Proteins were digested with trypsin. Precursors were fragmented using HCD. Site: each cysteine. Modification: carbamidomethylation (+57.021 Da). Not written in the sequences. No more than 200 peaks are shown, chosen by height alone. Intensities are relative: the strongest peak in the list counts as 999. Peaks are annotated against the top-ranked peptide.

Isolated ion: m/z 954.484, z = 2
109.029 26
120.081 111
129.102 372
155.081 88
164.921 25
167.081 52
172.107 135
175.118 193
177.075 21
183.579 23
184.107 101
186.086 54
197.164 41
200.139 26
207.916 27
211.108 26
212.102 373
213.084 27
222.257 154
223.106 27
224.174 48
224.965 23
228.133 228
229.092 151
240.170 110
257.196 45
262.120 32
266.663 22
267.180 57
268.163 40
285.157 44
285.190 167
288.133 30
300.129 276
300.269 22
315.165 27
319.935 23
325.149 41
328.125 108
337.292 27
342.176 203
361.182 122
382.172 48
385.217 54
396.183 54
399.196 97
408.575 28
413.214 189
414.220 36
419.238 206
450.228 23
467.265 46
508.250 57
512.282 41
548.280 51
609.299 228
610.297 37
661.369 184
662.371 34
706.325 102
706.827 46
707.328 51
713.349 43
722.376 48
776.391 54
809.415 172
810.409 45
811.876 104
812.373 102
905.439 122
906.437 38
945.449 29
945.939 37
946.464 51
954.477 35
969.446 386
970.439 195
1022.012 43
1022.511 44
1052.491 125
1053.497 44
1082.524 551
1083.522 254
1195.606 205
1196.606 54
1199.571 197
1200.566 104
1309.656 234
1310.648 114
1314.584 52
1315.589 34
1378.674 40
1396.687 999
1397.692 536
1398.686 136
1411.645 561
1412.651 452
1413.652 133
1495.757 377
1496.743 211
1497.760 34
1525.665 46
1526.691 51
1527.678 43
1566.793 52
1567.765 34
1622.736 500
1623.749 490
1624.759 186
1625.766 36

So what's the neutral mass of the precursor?
It is 1906.953 Da, since (m/z − 1.00728) × 2 gives that value.

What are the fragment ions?
m/z 175.118: y1 +R
m/z 361.182: y3 +GE
m/z 508.250: y4 +F
m/z 609.299: y5 +T
m/z 722.376: y6 +I
m/z 809.415: y7 +S
m/z 969.446: y8 +C
m/z 1082.524: y9 +I
m/z 1195.606: y10 +I
m/z 1309.656: y11 +N
m/z 1396.687: y12 +S
m/z 1495.757: y13 +V
m/z 1566.793: y14 +A
m/z 228.133: b2 +IN
m/z 342.176: b3 +N
m/z 413.214: b4 +A
m/z 512.282: b5 +V
m/z 713.349: b7 +SN
m/z 1378.674: y12-H2O
m/z 211.108: b2-NH3
m/z 325.149: b3-NH3
m/z 396.183: b4-NH3
m/z 200.139: a2
m/z 385.217: a4
m/z 186.086: int NA
m/z 229.092: int NN
m/z 285.157: int NAV
m/z 300.129: int NNA
m/z 315.165: int SNI
m/z 399.196: int NNAV
m/z 120.081: Imm-F
m/z 414.220: b4 isotope
m/z 610.297: y5 isotope
m/z 1083.522: y9 isotope
m/z 1196.606: y10 isotope
m/z 1397.692: y12 isotope
m/z 1398.686: y12 2nd isotope

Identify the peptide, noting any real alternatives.
INNAVSNIICSITFGER, firm, 99%